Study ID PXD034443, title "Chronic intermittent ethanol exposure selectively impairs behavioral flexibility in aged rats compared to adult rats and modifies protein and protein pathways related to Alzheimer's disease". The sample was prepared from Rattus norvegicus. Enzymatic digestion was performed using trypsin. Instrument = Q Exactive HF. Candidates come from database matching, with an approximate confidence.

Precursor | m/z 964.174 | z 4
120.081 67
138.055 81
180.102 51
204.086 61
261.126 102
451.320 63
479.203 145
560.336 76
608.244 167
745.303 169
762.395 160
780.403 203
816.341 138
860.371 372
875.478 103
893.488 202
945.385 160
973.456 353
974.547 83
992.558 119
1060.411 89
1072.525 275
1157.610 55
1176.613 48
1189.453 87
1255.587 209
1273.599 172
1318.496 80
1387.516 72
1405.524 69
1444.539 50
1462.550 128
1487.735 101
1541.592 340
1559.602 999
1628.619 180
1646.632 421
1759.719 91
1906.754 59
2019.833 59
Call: (tmtpro)-S(ph)SVSDLVNSLTSEMLM(ox)LSPGSEEDEAHEGC(cam)SR
Estimated confidence: 0.65
Also possible: (tmtpro)-SS(ph)VSDLVNSLTSEMLM(ox)LSPGSEEDEAHEGC(cam)SR, probability 0.25; (tmtpro)-SSVS(ph)DLVNSLTSEMLM(ox)LSPGSEEDEAHEGC(cam)SR, probability 0.05
The peaks do not settle the modification site.
Protein's organism: Rattus norvegicus
Peaks accounted for for the leading candidate: internal LM(ox) 261.13 | y4 479.20 | b3-98 560.34 | y5 608.24 | y6 745.30 | b5-98 762.40 | y7 816.34 | b5 860.37 | b6-98 875.48 | y8 945.39 | b6 973.46 | b7-98 974.55 | y9 1060.41 | b7 1072.53 | y10 1189.45 | b9-18 1255.59 | b9 1273.60 | y11 1318.50 | y12-18 1387.52 | y12 1405.52 | y13-18 1444.54 | y13 1462.55 | b11 1487.74 | y14-18 1541.59 | y14 1559.60 | y15-18 1628.62 | y15 1646.63 | y16 1759.72 | y17 1906.75 | y18 2019.83